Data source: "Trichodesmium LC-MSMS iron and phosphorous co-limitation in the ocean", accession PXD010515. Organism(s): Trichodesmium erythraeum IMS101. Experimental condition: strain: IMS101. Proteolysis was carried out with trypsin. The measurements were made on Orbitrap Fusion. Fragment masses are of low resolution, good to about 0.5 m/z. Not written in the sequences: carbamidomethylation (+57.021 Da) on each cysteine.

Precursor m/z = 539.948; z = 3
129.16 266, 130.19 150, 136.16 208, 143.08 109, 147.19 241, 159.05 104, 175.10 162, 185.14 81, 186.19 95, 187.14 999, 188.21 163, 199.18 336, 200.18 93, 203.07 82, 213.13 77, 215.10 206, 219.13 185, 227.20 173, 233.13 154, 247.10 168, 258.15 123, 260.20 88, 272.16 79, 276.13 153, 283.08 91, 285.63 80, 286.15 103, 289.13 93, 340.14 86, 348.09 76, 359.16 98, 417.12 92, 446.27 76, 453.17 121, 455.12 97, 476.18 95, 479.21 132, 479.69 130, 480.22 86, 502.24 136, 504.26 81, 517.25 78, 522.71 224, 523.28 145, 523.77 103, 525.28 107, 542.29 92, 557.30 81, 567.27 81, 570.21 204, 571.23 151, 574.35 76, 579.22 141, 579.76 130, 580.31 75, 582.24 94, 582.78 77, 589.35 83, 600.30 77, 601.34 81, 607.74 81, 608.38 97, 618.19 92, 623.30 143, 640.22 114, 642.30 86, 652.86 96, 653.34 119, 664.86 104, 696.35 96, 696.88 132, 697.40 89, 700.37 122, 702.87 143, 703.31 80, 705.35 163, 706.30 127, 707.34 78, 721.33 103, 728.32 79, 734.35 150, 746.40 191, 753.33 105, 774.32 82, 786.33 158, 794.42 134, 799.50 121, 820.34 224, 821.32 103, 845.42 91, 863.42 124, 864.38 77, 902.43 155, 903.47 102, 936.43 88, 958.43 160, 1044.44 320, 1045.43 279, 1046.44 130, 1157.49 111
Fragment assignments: y1 +K (147.19), y2 +L (260.20), y4 +EG (446.27), y6 +MQ (705.35), y7 +D (820.34), y8++ +H (479.21), y10 +IS (1157.49), y10++ (579.22), y11++ +F (652.86), b2 +TI (215.10), a2 (187.14), a3 (286.15), y9++ or b9++ (522.71), y9 or b9 (1044.44), y7 isotope (821.32)
Rank 1: TIVFISHDMQEGLK
Match probability: 99%
Could also be: none
PTMs: none; Molecular formula: C72H116N18O22S; Calculated mass: 1616.8232 Da; Share of listed intensity explained: 24%; Bond coverage: 9 of 13; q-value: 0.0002; Source protein: Glycine betaine/L-proline ABC transporter, ATPase subunit (Tery_4109, Q10XA7); Position in protein: 227-240; Species: Trichodesmium erythraeum; Order not shown by the fragments: T1-I2, I5-S6, M9-Q10, E11-G12